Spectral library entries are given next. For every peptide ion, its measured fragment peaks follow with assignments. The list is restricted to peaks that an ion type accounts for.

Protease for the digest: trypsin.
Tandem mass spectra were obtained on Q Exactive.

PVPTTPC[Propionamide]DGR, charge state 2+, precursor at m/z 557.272
158.093	31	y(1)-NH3
169.134	802	a(2)
171.113	184	internal-PT-CO
175.120	140	y(1)
181.097	162	internal-PT-H2O
197.129	232	b(2)
199.108	151	internal-PT
232.141	354	y(2)
282.145	205	internal-PTT-H2O
300.156	46	internal-PTT
309.637	136	y(5)++
351.156	144	y(6)-H2O++
360.160	63	y(6)++
387.133	47	internal-PC[Propionamide]D
459.211	247	y(8)++
521.217	36	y(4)
601.242	43	y(5)-NH3
618.268	596	y(5)
719.316	342	y(6)
820.363	301	y(7)
899.408	62	y(8)-H2O
900.393	55	y(8)-NH3
917.416	999	y(8)
Confidence: very strong, 99%